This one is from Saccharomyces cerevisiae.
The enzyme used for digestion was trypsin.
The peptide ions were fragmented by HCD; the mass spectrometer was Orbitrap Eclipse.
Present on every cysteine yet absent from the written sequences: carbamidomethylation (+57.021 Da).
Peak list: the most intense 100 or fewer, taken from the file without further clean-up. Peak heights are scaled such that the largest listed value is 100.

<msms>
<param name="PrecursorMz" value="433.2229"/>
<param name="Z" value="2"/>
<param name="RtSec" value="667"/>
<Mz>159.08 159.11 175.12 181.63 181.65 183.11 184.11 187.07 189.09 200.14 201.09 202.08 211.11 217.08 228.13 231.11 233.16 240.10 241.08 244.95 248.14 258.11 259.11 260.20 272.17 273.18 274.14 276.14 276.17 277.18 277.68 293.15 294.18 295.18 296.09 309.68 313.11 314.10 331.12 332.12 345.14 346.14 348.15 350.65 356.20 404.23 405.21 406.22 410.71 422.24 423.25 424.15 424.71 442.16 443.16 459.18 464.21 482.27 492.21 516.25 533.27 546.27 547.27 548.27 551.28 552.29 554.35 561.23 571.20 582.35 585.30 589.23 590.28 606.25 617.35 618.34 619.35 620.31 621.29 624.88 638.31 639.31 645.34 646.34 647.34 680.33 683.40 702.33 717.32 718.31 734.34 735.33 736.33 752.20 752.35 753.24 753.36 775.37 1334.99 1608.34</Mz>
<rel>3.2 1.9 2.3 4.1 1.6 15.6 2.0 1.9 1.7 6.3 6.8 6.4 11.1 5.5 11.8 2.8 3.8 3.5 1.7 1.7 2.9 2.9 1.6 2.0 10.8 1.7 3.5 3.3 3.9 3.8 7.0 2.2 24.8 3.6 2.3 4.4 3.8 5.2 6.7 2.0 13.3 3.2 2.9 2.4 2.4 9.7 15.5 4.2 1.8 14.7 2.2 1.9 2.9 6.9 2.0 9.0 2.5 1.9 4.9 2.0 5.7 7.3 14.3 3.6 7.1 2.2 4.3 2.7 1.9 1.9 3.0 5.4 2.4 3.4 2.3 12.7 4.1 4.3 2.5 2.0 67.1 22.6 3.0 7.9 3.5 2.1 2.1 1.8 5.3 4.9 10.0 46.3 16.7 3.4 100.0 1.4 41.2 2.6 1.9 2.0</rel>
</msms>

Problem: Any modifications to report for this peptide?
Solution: No, none to report.

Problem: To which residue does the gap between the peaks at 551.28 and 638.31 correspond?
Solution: Observed difference: 87.03. Matching residue: serine (S). Residue mass: 87.03.

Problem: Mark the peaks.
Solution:
| m/z | ion |
|---|---|
| 189.09 | int. SE-CO |
| 200.14 | a2 |
| 202.08 | int. NS |
| 211.11 | b2-NH3 |
| 217.08 | int. SE |
| 228.13 | b2 |
| 240.10 | int. EQ-H2O |
| 248.14 | int. QF-CO |
| 258.11 | int. EQ |
| 276.14 | int. QF |
| 276.17 | y2-H2O |
| 294.18 | y2 |
| 295.18 | y2 iso1 |
| 313.11 | int. NSE-H2O |
| 331.12 | int. NSE |
| 332.12 | int. NSE iso1 |
| 345.14 | int. SEQ |
| 346.14 | int. SEQ iso1 |
| 404.23 | y3-H2O |
| 405.21 | y3-NH3 |
| 406.22 | y3-NH3 iso1 |
| 422.24 | y3 |
| 424.71 | parent-NH3(2+) |
| 459.18 | int. NSEQ |
| 492.21 | int. SEQF |
| 533.27 | y4-H2O |
| 551.28 | y4 |
| 620.31 | y5-H2O |
| 621.29 | y5-NH3 |
| 638.31 | y5 |
| 639.31 | y5 iso1 |
| 734.34 | y6-H2O |
| 735.33 | y6-NH3 |
| 736.33 | y6-NH3 iso1 |
| 752.35 | y6 |
| 753.36 | y6 iso1 |

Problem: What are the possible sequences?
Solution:
1. INSEQFK - firm

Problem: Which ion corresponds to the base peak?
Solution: m/z 752.35 = y6; the last 6 residues (NSEQFK), charge 1+.